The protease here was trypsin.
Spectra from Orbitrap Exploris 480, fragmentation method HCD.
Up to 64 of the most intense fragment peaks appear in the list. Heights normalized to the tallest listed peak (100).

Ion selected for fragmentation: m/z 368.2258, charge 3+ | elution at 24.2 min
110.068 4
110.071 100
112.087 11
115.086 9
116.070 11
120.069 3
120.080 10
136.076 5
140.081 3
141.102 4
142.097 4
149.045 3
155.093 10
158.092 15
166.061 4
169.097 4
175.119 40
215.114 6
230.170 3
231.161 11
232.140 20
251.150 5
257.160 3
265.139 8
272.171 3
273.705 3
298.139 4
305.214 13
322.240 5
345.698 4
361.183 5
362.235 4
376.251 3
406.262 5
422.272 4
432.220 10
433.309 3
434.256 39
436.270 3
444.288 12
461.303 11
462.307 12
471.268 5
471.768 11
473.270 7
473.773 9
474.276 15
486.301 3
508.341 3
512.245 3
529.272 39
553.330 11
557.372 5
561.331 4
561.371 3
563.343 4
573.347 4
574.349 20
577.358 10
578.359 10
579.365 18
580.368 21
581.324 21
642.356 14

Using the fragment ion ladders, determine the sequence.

Precursor: m/z 368.2258; charge: 3+; neutral mass: 1101.656 Da.

Beginning at water plus a proton (19.018), read the y ions from the C-terminus:
y1 175.119: +156.101 = R
y2 232.140: +57.021 = G
y3 361.183: +129.043 = E
y4 432.220: +71.037 = A
y5 529.272: +97.052 = P
y6 642.356: +113.084 = L/I
What is left from the last y ion to MH+: 460.31 = R with the terminal +304.21

The assignment is [TMTpro]-RIPAEGR, and calculation gives its mass as 1101.658 Da. The masses do not tell L from I, so that choice is not read from the ladders.

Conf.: high
Peaks accounted for:
175.119	y1
232.140	y2
361.183	y3
432.220	y4
529.272	y5
265.139	y5^2+
642.356	y6
231.161	b1^2+
436.270	b5^2+
158.092	y1-17
215.114	y2-17
512.245	y5-17
557.372	b2-17
298.139	int(PAE)
112.087	imm(R-17)
305.214	whole tag